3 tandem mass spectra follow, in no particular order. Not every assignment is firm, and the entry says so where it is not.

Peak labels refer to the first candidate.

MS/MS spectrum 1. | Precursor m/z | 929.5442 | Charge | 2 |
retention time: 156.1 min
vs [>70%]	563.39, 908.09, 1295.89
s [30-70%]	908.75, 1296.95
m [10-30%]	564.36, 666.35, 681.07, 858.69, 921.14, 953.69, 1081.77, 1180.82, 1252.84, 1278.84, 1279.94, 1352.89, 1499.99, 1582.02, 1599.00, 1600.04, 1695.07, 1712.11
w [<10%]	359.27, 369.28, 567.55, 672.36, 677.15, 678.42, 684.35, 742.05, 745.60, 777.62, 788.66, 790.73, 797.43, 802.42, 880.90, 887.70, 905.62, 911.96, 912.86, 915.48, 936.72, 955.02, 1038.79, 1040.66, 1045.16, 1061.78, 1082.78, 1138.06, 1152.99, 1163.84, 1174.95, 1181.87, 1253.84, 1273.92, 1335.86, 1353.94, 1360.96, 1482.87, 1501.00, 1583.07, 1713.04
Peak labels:
1295.89	b11
563.39	y5
1296.95	b11 isotope
1599.00	b14
1278.84	b11-NH3
1352.89	b12
1499.99	b13
1180.82	b10
1600.04	b14 isotope
1712.11	b15
1081.77	b9
681.07	y12^2
1582.02	b14-NH3
953.69	b8
666.35	b6-H2O
564.36	y5 isotope
1695.07	b15-NH3
1279.94	b11-NH3 isotope
858.69	y15^2
1174.95	y10
1482.87	b13-NH3
1360.96	y12
1713.04	b15 isotope
678.42	y6
567.55	b5-H2O
1061.78	y9
1501.00	b13 isotope
369.28	b3
1353.94	b12 isotope
905.62	y8
359.27	y3
1082.78	b9 isotope
777.62	y7
1163.84	b10-NH3
1335.86	b12-NH3
1583.07	b14-NH3 isotope
936.72	b8-NH3
1181.87	b10 isotope
887.70	y8-H2O
745.60	y13^2
1273.92	y11
Best match: [+43.0058]-VLLESVLRQVDGFVIK
Reliability: highly likely
Molecular formula: C85H144N22O24
Precursor error: +0.8 ppm
Cleavages seen: 14 of 15
Precursor neutral mass: 1857.074 Da

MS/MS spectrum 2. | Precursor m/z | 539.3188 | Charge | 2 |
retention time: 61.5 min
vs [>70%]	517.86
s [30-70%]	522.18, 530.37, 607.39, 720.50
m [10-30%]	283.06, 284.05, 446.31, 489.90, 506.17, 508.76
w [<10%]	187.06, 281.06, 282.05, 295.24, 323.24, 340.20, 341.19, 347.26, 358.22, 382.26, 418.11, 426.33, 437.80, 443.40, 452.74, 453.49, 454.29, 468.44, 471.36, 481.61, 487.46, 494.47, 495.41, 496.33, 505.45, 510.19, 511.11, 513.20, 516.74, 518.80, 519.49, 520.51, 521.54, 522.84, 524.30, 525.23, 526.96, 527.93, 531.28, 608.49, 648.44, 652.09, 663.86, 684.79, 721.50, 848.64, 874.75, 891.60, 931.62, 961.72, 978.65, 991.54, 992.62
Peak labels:
607.39	y5
530.37	prec-H2O^2
720.50	y6
446.31	y7^2
489.90	y8^2
340.20	b3-H2O
891.60	y7
471.36	b4
454.29	b4-NH3
358.22	b3
978.65	y8
347.26	y3
443.40	a4
721.50	y6 isotope
608.49	y5 isotope
931.62	b8
Best match: VSK[+43.0058]LPYSIK
Reliability: highly likely
Molecular formula: C50H84N12O14
Precursor error: +0.0 ppm
Cleavages seen: 6 of 8
Precursor neutral mass: 1076.623 Da

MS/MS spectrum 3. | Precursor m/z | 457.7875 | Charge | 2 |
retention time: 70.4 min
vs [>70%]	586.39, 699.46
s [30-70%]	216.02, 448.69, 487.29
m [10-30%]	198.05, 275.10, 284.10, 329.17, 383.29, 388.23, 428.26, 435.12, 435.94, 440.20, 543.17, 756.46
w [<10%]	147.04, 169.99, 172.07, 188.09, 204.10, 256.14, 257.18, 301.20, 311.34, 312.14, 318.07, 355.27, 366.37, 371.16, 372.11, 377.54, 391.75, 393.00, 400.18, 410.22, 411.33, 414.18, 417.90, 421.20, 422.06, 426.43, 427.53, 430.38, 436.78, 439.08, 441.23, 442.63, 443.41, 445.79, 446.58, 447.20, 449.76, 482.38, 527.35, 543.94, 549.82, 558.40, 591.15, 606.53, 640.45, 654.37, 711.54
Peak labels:
586.39	y6
699.46	y7
487.29	y5
448.69	prec-H2O^2
216.02	b2
756.46	y8
428.26	b4
388.23	y4
329.17	b3
198.05	b2-H2O
275.10	y3
204.10	y2
640.45	b6
527.35	b5
257.18	y3-H2O
301.20	a3
711.54	b7
371.16	y4-NH3
188.09	a2
410.22	b4-H2O
147.04	y1
Best match: [+57.0215]-TGLVVLAGK
Reliability: more likely than not
Precursor neutral mass: 913.560 Da

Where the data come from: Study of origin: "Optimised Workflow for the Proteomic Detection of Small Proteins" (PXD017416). The sample material stems from Bacillus subtilis subsp. subtilis str. 168. Conditions of this sample: strain: 168 trp+; material: cells; extract: Lys-C digest; method: LTQ Orbitrap Elite, CID. These are CID spectra. Fragment tolerance: 0.5 m/z.